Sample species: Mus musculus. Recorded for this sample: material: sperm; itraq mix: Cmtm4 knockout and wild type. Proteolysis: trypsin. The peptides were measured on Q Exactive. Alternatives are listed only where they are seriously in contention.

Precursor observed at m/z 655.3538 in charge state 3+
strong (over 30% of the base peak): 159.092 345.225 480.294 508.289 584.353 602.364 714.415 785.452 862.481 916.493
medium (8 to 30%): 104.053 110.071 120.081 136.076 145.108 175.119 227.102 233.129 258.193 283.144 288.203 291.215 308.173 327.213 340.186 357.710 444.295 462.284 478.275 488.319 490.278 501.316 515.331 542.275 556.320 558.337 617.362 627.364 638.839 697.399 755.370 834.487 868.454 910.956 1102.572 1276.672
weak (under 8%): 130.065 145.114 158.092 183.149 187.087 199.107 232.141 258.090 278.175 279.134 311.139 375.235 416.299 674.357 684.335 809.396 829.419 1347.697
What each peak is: {"175.119": "y1 +R", "375.235": "y3 +IS", "488.319": "y4 +L", "617.362": "y5 +E", "714.415": "y6 +P", "357.710": "y6++", "785.452": "y7 +A", "916.493": "y8 +M", "1102.572": "y9 +W", "232.141": "b1 +[iTRAQ4plex]-S", "345.225": "b2 +L", "444.295": "b3 +V", "501.316": "b4 +G", "602.364": "b5 +T", "862.481": "b7 +PY", "1347.697": "b11", "158.092": "y1-NH3", "327.213": "b2-H2O", "584.353": "b5-H2O", "416.299": "a3", "834.487": "a7", "199.107": "int. TP", "227.102": "int. PE", "340.186": "int. PEL", "104.053": "immonium M", "136.076": "immonium Y", "159.092": "immonium W", "145.108": "whole tag"}
Proposed peptides:
1. [iTRAQ4plex]-SLVGTPYWMAPELISR (very strong, 99%)
Elemental formula: C88[13C]3H142N21[15N]O24S
Calculated mass: 1963.0359 Da
Source protein: Serine/threonine-protein kinase PAK 4 (Pak4, Q8BTW9)
Location: 476-491
Measured neutral mass: 1963.040 Da
Residues the ladder does not order: P6-Y7, I14-S15